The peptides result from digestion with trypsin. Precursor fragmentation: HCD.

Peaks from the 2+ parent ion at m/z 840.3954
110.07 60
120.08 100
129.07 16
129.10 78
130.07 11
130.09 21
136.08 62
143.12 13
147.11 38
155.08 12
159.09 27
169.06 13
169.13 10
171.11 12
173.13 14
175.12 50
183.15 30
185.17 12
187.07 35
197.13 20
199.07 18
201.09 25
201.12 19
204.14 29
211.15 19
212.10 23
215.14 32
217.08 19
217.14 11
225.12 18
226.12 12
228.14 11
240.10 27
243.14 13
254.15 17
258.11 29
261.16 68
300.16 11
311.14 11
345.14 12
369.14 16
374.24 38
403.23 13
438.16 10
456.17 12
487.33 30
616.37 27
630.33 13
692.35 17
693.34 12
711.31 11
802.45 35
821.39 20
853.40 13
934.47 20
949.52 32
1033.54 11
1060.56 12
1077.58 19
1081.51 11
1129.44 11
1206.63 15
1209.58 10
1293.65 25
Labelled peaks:
  147.11 y1 +K
  204.14 y2 +G
  261.16 y3 +G
  374.24 y4 +L
  487.33 y5 +L
  616.37 y6 +E
  802.45 y7 +W
  949.52 y8 +F
  1077.58 y9 +Q
  1206.63 y10 +E
  1293.65 y11 +S
  187.07 b2 +EG
  258.11 b3 +A
  129.10 y1-18
  130.09 y1-17
  1060.56 y9-17
  169.06 b2-18
  240.10 b3-18
  369.14 b4-18
  456.17 b5-18
  129.07 internal-GA
  143.12 internal-LG-28
  171.11 internal-LG
  199.07 internal-ES-18
  201.09 internal-AE
  215.14 internal-EL-28
  217.08 internal-ES
  225.12 internal-EL-18
  228.14 internal-LGG
  243.14 internal-EL
  345.14 internal-SEQ
  120.08 imm(F)
  159.09 imm(W)
Putative IDs:
* EGAESEQFWELLGGK (confidence 0.70)
* EGAESEQFWEILGGK (confidence 0.30)
Leucine and isoleucine cannot be told apart here.
Likely co-fragmented peptide: QQAYGYSSEDVQMVIESMAAQGK, 3+, precursor 840.72. Ions: y4 403.23, y7 692.35, y8 821.39, y9 934.47, y10 1033.54